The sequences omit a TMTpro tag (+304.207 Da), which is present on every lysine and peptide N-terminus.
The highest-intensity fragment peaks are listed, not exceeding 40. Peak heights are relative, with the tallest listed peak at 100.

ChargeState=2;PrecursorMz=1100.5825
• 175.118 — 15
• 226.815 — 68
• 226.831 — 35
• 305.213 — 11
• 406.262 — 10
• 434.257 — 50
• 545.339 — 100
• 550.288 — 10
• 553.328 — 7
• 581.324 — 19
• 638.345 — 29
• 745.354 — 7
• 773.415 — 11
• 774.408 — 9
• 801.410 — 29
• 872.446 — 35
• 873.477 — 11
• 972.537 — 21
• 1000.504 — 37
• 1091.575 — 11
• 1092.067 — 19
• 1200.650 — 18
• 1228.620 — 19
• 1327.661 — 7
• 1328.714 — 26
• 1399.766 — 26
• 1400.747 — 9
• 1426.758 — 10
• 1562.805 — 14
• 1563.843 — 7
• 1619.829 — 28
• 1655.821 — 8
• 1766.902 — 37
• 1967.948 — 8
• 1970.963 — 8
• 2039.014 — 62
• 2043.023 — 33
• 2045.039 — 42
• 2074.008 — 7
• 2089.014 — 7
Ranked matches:
1. EFGYAQVEVVNDSALVR (confidence 99%)
Molecular formula: C92[13C]7H155N23[15N]2O31
Calculated monoisotopic mass: 2199.1496 Da
Precursor mass error: +0.4 ppm
Intensity explained: 66%
Bonds covered: 11 of 16
Observed mass: 2199.150 Da
Fragment assignments:
m/z 175.118: y1
m/z 305.213: intact tag
m/z 406.262: a1
m/z 434.257: b1
m/z 545.339: y5
m/z 553.328: a2
m/z 581.324: b2
m/z 638.345: b3
m/z 773.415: a4
m/z 774.408: y7
m/z 801.410: b4
m/z 872.446: b5
m/z 873.477: y8
m/z 972.537: y9
m/z 1000.504: b6
m/z 1091.575: precursor-H2O^2+
m/z 1092.067: precursor-NH3^2+
m/z 1200.650: y11
m/z 1228.620: b8
m/z 1328.714: y12
m/z 1399.766: y13
m/z 1426.758: b10
m/z 1562.805: y14
m/z 1619.829: y15
m/z 1655.821: b12
m/z 1766.902: y16

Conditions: Digested with trypsin. The peptides were measured on Orbitrap Fusion Lumos.